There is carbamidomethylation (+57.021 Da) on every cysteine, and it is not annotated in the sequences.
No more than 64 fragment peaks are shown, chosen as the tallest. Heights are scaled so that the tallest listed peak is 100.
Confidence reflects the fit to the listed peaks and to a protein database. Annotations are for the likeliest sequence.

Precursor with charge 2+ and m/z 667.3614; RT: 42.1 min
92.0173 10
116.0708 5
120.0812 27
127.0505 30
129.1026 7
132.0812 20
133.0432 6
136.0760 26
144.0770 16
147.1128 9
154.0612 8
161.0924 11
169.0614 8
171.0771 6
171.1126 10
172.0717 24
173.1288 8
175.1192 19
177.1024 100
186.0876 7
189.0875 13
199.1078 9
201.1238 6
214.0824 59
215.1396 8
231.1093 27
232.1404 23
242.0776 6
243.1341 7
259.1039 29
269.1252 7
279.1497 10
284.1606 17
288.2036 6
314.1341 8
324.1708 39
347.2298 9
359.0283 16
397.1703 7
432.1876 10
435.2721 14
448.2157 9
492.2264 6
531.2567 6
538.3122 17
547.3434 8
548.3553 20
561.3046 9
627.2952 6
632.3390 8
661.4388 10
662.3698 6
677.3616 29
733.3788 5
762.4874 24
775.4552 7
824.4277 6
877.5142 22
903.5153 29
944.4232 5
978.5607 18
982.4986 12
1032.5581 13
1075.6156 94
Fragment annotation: 129.1026 y1-H2O; 147.1128 y1; 161.0924 a2; 171.0771 b2-H2O; 189.0875 b2; 284.1606 b3-H2O; 347.2298 y3; 547.3434 y5; 662.3698 y6; 775.4552 y7; 903.5153 y9; 1032.5581 y10
Plausible peptides:
  TSLEGALDSLSLK - 90%
Cleavages seen: 8 of 12 | Observed mass: 1332.708 Da | Order not shown by the fragments: T1-S2, G5-A6, S9-L10, S11-L12

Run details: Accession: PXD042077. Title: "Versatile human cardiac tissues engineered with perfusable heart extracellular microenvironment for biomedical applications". Sample from Sus scrofa domesticus. Sample details: material: decellularized heart extracellular matrix hydrogel. The proteins were cleaved with trypsin. Acquired on Q Exactive HF with HCD.